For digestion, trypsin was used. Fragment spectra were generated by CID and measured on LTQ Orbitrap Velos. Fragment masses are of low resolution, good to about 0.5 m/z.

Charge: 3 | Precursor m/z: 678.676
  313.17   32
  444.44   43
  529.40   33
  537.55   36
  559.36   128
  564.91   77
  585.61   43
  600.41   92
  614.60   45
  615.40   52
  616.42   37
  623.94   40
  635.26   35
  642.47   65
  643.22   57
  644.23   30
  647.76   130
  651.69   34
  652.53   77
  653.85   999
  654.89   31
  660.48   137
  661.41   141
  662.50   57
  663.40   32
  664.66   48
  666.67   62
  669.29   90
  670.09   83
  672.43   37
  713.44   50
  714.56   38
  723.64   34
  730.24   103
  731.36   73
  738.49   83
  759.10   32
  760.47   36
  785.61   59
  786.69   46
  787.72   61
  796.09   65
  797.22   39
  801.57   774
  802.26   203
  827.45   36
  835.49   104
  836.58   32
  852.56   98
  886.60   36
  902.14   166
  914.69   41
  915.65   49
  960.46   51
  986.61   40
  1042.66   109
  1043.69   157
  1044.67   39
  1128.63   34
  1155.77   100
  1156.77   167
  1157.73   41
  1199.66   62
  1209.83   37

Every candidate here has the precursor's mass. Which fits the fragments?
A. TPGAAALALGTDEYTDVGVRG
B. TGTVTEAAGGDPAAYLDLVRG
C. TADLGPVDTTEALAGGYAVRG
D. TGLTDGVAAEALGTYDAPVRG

It is B, TGTVTEAAGGDPAAYLDLVRG.

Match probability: 99%
Interpreted peaks: y4 444.44, y5 559.36, y6 672.43, y7 835.49, y12^2 623.94, y13^2 652.53, y15^2 723.64, b7 660.48, b11 960.46, b13 1128.63, b13^2 564.91, b14 1199.66, b14^2 600.41, b16^2 738.49, b17^2 796.09, b18^2 852.56, b19^2 902.14, b8-H2O 713.44, b10-H2O 827.45, y7 iso1 836.58